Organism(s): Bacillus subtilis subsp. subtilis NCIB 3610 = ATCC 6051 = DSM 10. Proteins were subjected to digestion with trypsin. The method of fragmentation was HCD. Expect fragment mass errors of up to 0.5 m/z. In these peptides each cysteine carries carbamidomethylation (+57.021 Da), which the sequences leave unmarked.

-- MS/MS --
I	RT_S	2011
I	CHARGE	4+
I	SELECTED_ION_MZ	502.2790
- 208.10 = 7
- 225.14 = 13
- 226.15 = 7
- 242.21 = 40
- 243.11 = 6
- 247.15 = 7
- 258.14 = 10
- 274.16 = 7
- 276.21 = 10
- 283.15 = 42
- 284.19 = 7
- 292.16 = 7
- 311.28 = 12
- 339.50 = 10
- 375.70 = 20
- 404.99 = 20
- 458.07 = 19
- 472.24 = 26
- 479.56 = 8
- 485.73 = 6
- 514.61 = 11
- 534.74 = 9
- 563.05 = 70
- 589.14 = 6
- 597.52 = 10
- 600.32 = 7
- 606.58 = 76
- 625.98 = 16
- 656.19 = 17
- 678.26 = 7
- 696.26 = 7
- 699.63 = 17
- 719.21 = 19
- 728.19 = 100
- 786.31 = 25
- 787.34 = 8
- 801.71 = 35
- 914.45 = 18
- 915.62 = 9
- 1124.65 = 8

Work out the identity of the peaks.
276.21 = y2 +EK; 472.24 = y4 +PV; 600.32 = y5 +K; 786.31 = y7 +GE; 914.45 = y8 +K; 458.07 = y8^2+; 514.61 = y9^2+ +I; 1124.65 = y10 +P; 563.05 = y10^2+; 375.70 = y10^3+; 606.58 = y11^2+ +S; 656.19 = y12^2+ +V; 699.63 = y13^2+ +S; 728.19 = y14^2+ +G; 485.73 = y14^3+; 801.71 = y15^2+ +F; 534.74 = y15^3+; 589.14 = y16^3+ +Y; 242.21 = b2 +LQ; 696.26 = b6; 258.14 = y2-18; 597.52 = y11-18^2+; 225.14 = b2-17; 678.26 = b6-18; 404.99 = b3 or y11^3+; 787.34 = y7 isotope; 915.62 = y8 isotope

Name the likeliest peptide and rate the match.
LQYFGSVSPIKGEKPVEK, probability 0.99

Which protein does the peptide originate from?
GTP cyclohydrolase FolE2 (folE2, P94398), residues 14 to 31.

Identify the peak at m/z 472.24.
The ion at m/z 472.24 is y4, corresponding to the last 4 residues (PVEK), charge 1+.

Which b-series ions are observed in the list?
b2 and b6.